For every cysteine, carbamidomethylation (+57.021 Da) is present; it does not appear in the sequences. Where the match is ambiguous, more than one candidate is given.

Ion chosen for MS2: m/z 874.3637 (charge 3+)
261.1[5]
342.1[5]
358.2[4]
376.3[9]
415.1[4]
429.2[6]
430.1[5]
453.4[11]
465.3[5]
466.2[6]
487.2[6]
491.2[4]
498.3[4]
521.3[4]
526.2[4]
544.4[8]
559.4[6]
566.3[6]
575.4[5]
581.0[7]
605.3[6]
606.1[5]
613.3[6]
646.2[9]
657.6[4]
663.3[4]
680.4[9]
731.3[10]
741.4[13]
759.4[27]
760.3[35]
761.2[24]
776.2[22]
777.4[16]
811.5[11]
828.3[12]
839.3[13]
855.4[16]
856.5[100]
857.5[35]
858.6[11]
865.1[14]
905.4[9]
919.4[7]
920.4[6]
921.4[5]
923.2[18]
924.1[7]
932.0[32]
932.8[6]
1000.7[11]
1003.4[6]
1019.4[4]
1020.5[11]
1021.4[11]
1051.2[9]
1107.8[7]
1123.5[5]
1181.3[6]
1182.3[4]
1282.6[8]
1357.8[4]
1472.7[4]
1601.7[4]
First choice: YDEITHPPSTTDDEN(deam)GDKNDN(deam)GGK
Confidence: highly likely
Modified residues: deamidation on N15 and deamidation on N21
Chemical formula: C106H157N29O49
Theoretical neutral mass: 2620.0685 Da
Matched intensity: 46%
Bond coverage: 11 of 23
From protein: SWI/SNF complex subunit SWI3 (SWI3, P32591)
Observed mass: 2620.069 Da
Residues whose order the peaks leave open: Y1-I4, P8-D13, G16-K18, G22-K24
Labelled peaks: 376.3 y4; 453.4 y9++; 491.2 y5; 521.3 b4; 575.4 y11++; 605.3 y6; 759.4 b6; 828.3 a7; 856.5 b7; 857.5 b7 isotope; 905.4 y9; 923.2 y18-H2O++; 932.0 y18++; 1000.7 y19++; 1003.4 y10-NH3; 1020.5 y10; 1051.2 y20++; 1181.3 b21++; 1472.7 b13; 1601.7 b14

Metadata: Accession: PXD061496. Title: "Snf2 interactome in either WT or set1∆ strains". The sample originates from Saccharomyces cerevisiae. Conditions of this sample: material: Snf2-GFP affinity purification; extract: GFP nanobody pull-down, in-gel trypsin digest. Cleavage enzyme: trypsin. Which instrument? Orbitrap Fusion. MS2 resolution: low (0.5 m/z tolerance).